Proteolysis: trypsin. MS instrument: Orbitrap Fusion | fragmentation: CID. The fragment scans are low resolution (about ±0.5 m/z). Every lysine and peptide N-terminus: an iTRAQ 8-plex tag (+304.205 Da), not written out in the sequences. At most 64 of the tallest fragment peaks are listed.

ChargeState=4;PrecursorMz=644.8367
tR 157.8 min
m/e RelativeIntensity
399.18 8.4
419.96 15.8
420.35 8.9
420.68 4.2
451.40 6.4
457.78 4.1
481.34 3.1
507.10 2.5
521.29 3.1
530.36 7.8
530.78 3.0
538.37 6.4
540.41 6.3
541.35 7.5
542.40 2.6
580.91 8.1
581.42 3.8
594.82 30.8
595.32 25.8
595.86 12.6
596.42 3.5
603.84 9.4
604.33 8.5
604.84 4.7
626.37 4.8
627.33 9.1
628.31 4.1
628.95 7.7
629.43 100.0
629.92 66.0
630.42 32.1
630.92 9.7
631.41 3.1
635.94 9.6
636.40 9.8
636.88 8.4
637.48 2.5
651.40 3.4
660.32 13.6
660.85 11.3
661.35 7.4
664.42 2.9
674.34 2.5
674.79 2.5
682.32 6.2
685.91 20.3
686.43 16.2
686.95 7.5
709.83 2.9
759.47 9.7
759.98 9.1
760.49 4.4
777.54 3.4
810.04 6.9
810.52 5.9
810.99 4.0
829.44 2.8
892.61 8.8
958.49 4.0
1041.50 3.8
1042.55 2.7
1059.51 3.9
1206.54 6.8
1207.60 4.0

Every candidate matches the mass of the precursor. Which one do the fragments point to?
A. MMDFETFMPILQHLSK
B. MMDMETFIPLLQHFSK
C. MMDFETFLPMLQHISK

MMDFETFLPMLQHISK, labeled C. b and y ions with a match: 14 for A, 5 for B and 17 for C.

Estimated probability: 99%
What each peak is: y8++ 629.43, y9++ 685.91, y8+++ 419.96, b8++ 660.32, y10++ 759.47, b7++ 603.84, y7++ 580.91, y11++ 810.04, b7+ 1206.54, y2+ 538.37, y1+ 451.40, b3+ 682.32, b5+ 958.49, b7+ 13C 1207.60, b6+ 1059.51, b6-H2O+ 1041.50, b4+ 829.44, b6-H2O+ 13C 1042.55